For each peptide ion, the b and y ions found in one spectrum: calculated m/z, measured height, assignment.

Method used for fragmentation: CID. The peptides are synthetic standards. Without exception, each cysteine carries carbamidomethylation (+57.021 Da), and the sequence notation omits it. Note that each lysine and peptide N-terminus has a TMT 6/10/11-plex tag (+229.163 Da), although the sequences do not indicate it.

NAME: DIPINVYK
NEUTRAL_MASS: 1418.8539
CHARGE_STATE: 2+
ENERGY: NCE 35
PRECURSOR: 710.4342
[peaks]
345.197 | 55 "b1"
376.276 | 16 "y1"
376.729 | 3 "y4²⁺"
433.271 | 2 "y5²⁺"
458.281 | 41 "b2"
481.797 | 2 "y6²⁺"
538.339 | 3 "y7²⁺"
539.339 | 20 "y2"
555.334 | 4 "b3"
638.407 | 7 "y3"
668.418 | 8 "b4"
752.450 | 13 "y4"
782.461 | 8 "b5"
865.534 | 5 "y5"
881.529 | 10 "b6"
962.587 | 100 "y6"
1044.593 | 8 "b7"
1075.671 | 14 "y7"
//

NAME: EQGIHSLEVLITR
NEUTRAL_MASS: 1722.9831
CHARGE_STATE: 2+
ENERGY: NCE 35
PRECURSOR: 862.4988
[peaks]
276.167 | 3 "y2"
359.213 | 33 "b1"
389.251 | 7 "y3"
441.238 | 14 "b6²⁺"
487.271 | 29 "b2"
497.780 | 8 "b7²⁺"
502.335 | 16 "y4"
534.314 | 5 "y9²⁺"
544.293 | 52 "b3"
562.301 | 67 "b8²⁺"
601.403 | 60 "y5"
611.835 | 2 "b9²⁺"
619.367 | 3 "y11²⁺"
657.377 | 68 "b4"
668.377 | 48 "b10²⁺"
724.919 | 9 "b11²⁺"
730.446 | 16 "y6"
775.443 | 5 "b12²⁺"
794.436 | 43 "b5"
843.530 | 20 "y7"
881.468 | 14 "b6"
930.562 | 57 "y8"
994.552 | 11 "b7"
1067.621 | 100 "y9"
1123.594 | 45 "b8"
1180.705 | 14 "y10"
1222.663 | 22 "b9"
1237.726 | 38 "y11"
1335.747 | 14 "b10"
1365.785 | 32 "y12"
1448.831 | 8 "b11"
1549.879 | 9 "b12"
//

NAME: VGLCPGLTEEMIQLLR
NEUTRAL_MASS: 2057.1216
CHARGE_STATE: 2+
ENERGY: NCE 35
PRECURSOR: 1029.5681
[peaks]
329.239 | 8 "b1"
386.260 | 14 "b2"
401.287 | 2 "y3"
499.344 | 21 "b3"
516.281 | 2 "y8²⁺"
529.346 | 4 "y4"
642.430 | 4 "y5"
659.375 | 44 "b4"
700.384 | 1 "y12²⁺"
756.428 | 1 "b5"
773.470 | 15 "y6"
813.449 | 7 "b6"
836.942 | 1 "y14²⁺"
902.513 | 14 "y7"
926.533 | 14 "b7"
1132.603 | 16 "y9"
1156.623 | 11 "b9"
1245.687 | 4 "y10"
1285.666 | 16 "b10"
1302.709 | 9 "y11"
1399.761 | 100 "y12"
1416.706 | 10 "b11"
1529.791 | 10 "b12"
1559.792 | 30 "y13"
1657.849 | 6 "b13"
1672.876 | 4 "y14"
1729.898 | 37 "y15"
1770.933 | 5 "b14"
1884.017 | 8 "b15"
//

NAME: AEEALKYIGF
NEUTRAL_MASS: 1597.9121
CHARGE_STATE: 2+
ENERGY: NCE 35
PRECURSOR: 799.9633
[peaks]
301.207 | 3 "b1"
430.250 | 8 "b2"
550.839 | 41 "b6²⁺"
559.292 | 12 "b3"
630.330 | 8 "b4"
632.371 | 89 "b7²⁺"
688.913 | 100 "b8²⁺"
717.424 | 25 "b9²⁺"
743.414 | 9 "b5"
856.513 | 9 "y5"
969.597 | 5 "y6"
1040.634 | 10 "y7"
1100.672 | 2 "b6"
1169.677 | 8 "y8"
1298.719 | 5 "y9"
//

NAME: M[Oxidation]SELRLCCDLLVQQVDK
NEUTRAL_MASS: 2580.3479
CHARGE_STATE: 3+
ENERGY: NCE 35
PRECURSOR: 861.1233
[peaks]
376.276 | 62 "y1"
491.303 | 38 "y2"
590.371 | 38 "y3"
593.280 | 12 "b3"
706.364 | 100 "b4"
718.430 | 38 "y4"
762.365 | 25 "b10²⁺"
818.907 | 62 "b11²⁺"
846.488 | 50 "y5"
868.441 | 12 "b12²⁺"
932.470 | 50 "b13²⁺"
945.557 | 25 "y6"
995.045 | 50 "y14²⁺"
996.499 | 38 "b14²⁺"
1046.034 | 38 "b15²⁺"
1059.566 | 12 "y15²⁺"
1103.547 | 50 "b16²⁺"
1171.725 | 50 "y8"
//

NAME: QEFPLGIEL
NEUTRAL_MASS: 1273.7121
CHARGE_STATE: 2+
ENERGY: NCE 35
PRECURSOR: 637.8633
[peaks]
261.145 | 28 "y2"
358.229 | 3 "b1"
374.229 | 2 "y3"
431.250 | 7 "y4"
487.271 | 20 "b2"
544.334 | 2 "y5"
634.340 | 1 "b3"
788.455 | 2 "y7"
844.477 | 21 "b5"
901.498 | 23 "b6"
1014.582 | 100 "b7"
1143.625 | 2 "b8"
//

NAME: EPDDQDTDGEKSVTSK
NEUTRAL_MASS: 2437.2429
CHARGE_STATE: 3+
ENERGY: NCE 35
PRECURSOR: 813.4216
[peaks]
359.213 | 10 "b1"
376.276 | 5 "y1"
456.266 | 1 "b2"
463.308 | 3 "y2"
554.361 | 12 "y6²⁺"
564.355 | 6 "y3"
571.292 | 21 "b3"
618.882 | 3 "y7²⁺"
647.393 | 100 "y8²⁺"
663.424 | 5 "y4"
686.319 | 23 "b4"
704.906 | 6 "y9²⁺"
750.456 | 15 "y5"
755.430 | 45 "y10²⁺"
844.904 | 4 "b11²⁺"
876.973 | 19 "y12²⁺"
888.420 | 6 "b12²⁺"
929.405 | 13 "b6"
934.486 | 27 "y13²⁺"
937.955 | 5 "b13²⁺"
988.478 | 2 "b14²⁺"
992.000 | 3 "y14²⁺"
1030.453 | 2 "b7"
1031.995 | 7 "b15²⁺"
1040.526 | 35 "y15²⁺"
1145.480 | 28 "b8"
1293.778 | 2 "y8"
1331.544 | 3 "b10"
1509.852 | 1 "y10"
//

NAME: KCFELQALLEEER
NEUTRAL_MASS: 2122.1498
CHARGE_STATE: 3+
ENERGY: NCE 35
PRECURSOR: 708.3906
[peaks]
294.218 | 3 "b1²⁺"
304.162 | 24 "y2"
374.233 | 5 "b2²⁺"
430.230 | 2 "y7²⁺"
433.204 | 24 "y3"
447.767 | 8 "b3²⁺"
512.289 | 71 "b4²⁺"
562.247 | 9 "y4"
568.831 | 31 "b5²⁺"
587.428 | 4 "b1"
632.860 | 100 "b6²⁺"
668.378 | 84 "b7²⁺"
675.331 | 22 "y5"
688.856 | 4 "y11²⁺"
724.920 | 81 "b8²⁺"
781.462 | 42 "b9²⁺"
788.415 | 22 "y6"
845.984 | 52 "b10²⁺"
859.452 | 29 "y7"
894.527 | 2 "b3"
910.505 | 40 "b11²⁺"
975.026 | 22 "b12²⁺"
987.511 | 16 "y8"
1023.570 | 6 "b4"
1100.595 | 17 "y9"
1136.654 | 6 "b5"
1229.637 | 5 "y10"
1264.712 | 3 "b6"
1335.750 | 3 "b7"
1376.706 | 2 "y11"
1448.834 | 1 "b8"
1536.736 | 3 "y12"
//

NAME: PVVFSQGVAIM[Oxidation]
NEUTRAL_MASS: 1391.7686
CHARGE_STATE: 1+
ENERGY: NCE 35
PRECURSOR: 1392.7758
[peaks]
426.291 | 4 "b2"
525.360 | 9 "b3"
672.428 | 15 "b4"
759.460 | 9 "b5"
868.423 | 1 "y8"
887.519 | 20 "b6"
944.540 | 26 "b7"
1043.609 | 62 "b8"
1114.646 | 72 "b9"
1227.730 | 100 "b10"
//

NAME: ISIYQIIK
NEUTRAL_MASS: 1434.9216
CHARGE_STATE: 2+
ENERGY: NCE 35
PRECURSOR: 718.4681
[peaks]
343.254 | 48 "b1"
376.276 | 70 "y1"
430.286 | 45 "b2"
489.360 | 74 "y2"
543.370 | 50 "b3"
602.444 | 40 "y3"
706.434 | 39 "b4"
730.502 | 26 "y4"
834.492 | 57 "b5"
893.566 | 90 "y5"
947.576 | 63 "b6"
1006.650 | 20 "y6"
1060.660 | 51 "b7"
1093.682 | 100 "y7"
//

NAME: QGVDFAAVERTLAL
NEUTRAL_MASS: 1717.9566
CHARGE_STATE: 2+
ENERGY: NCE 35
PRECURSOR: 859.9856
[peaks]
358.229 | 13 "b1"
415.250 | 11 "b2"
514.319 | 12 "b3"
573.372 | 17 "y5"
629.346 | 93 "b4"
651.854 | 17 "b10²⁺"
681.375 | 3 "y13²⁺"
702.414 | 20 "y6"
758.920 | 25 "b12²⁺"
776.414 | 13 "b5"
794.438 | 59 "b13²⁺"
801.483 | 8 "y7"
847.451 | 10 "b6"
872.520 | 9 "y8"
918.488 | 26 "b7"
943.557 | 10 "y9"
1017.557 | 20 "b8"
1090.625 | 100 "y10"
1146.599 | 16 "b9"
1205.652 | 20 "y11"
1302.700 | 1 "b10"
1304.721 | 4 "y12"
1361.742 | 23 "y13"
//

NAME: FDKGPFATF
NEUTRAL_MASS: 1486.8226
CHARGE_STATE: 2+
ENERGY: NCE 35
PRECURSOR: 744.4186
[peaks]
267.134 | 1 "y2"
377.239 | 6 "b1"
453.776 | 8 "b4²⁺"
492.266 | 65 "b2"
502.302 | 6 "b5²⁺"
575.837 | 71 "b6²⁺"
582.292 | 3 "y5"
611.355 | 73 "b7²⁺"
639.314 | 7 "y6"
661.879 | 100 "b8²⁺"
849.523 | 9 "b3"
906.545 | 5 "b4"
996.572 | 57 "y7"
1111.599 | 12 "y8"
1150.666 | 3 "b6"
1221.703 | 4 "b7"
//